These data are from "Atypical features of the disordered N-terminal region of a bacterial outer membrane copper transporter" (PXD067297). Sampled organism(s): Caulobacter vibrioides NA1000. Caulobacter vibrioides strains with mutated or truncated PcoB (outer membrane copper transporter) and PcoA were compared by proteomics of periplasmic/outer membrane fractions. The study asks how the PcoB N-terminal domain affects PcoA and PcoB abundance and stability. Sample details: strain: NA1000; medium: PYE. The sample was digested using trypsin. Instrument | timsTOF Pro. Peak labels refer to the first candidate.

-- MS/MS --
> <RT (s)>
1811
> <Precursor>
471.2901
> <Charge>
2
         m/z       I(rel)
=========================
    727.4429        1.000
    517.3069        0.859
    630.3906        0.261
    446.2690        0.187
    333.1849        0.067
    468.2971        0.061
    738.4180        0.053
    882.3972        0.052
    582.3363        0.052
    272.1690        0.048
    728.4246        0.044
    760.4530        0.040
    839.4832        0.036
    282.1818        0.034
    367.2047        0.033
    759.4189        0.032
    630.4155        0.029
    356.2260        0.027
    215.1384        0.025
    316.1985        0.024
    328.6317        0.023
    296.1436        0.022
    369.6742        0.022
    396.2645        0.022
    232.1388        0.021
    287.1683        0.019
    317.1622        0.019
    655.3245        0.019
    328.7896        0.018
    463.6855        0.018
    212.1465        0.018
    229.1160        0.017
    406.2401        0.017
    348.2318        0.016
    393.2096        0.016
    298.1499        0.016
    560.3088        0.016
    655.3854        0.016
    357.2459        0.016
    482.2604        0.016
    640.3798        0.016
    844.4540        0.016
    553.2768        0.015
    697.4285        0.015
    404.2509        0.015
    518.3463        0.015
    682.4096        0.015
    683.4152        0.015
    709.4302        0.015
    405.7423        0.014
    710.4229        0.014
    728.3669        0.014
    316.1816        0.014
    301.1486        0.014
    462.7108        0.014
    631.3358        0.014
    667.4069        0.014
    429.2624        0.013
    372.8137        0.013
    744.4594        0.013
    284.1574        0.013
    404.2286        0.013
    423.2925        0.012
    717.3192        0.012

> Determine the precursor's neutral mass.
940.566 Da [(m/z − 1.00728) × 2].

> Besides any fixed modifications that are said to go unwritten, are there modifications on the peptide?
Modifications to report: none.

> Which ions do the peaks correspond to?
215.1384 = b2, 232.1388 = y2, 282.1818 = internal-PIA, 333.1849 = y3, 405.7423 = y8-H2O^2, 406.2401 = y8-NH3^2, 446.2690 = y4, 517.3069 = y5, 630.3906 = y6, 709.4302 = y7-H2O, 710.4229 = y7-NH3, 727.4429 = y7

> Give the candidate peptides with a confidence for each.
ITPIALTGR (almost certain)

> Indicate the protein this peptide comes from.
Zn-dependent hydrolase, glyoxalase II family (CCNA_00483, A0A0H3C6Y7), residues 137 to 145.

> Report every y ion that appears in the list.
y2, y3, y4, y5, y6 and y7.

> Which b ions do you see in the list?
b2.

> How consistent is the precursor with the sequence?
The calculated m/z is 471.2926, so the error is -5.2 ppm.